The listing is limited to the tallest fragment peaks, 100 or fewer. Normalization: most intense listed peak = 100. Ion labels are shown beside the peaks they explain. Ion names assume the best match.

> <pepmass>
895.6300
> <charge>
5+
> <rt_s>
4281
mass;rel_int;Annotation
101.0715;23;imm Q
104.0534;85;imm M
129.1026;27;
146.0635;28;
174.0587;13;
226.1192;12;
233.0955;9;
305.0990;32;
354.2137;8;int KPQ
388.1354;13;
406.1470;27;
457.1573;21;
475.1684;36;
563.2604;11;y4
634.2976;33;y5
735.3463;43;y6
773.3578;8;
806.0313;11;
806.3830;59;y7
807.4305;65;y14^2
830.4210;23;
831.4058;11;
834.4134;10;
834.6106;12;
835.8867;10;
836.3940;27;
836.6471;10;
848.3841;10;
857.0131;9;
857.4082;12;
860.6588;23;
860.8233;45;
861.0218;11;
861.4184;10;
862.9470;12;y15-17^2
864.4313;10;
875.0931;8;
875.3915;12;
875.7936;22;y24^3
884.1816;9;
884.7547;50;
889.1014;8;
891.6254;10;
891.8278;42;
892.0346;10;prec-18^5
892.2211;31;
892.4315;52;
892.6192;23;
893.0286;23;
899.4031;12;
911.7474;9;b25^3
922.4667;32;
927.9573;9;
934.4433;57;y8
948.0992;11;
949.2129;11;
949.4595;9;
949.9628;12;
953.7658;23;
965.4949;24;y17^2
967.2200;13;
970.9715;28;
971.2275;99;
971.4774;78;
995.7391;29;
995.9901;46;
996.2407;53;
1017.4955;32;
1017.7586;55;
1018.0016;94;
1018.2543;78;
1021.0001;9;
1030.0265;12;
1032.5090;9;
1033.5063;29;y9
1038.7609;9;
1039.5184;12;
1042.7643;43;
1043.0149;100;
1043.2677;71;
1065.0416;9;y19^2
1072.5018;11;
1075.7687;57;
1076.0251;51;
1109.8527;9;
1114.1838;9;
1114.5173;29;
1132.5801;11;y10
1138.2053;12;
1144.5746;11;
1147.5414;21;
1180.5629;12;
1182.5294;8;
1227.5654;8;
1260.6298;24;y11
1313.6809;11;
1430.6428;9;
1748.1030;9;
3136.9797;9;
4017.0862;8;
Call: M(+15.99)MTSVSSDHC(+57.02)RGAREKPQISAAQSTQPQKQVVQATAEQMR
Est. probability: 0.55
Next best: MM(+15.99)TSVSSDHC(+57.02)RGAREKPQISAAQSTQPQKQVVQATAEQMR, probability 0.35
The fragments leave the site open.

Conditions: The sample was sourced from Homo sapiens. Experimental condition: strain: K562; material: cytoplasmic fraction; extract: total protein; method: nanoLC-MS/MS Q Exactive Plus, data-dependent. Protease: trypsin. Note that fragmentation was by HCD.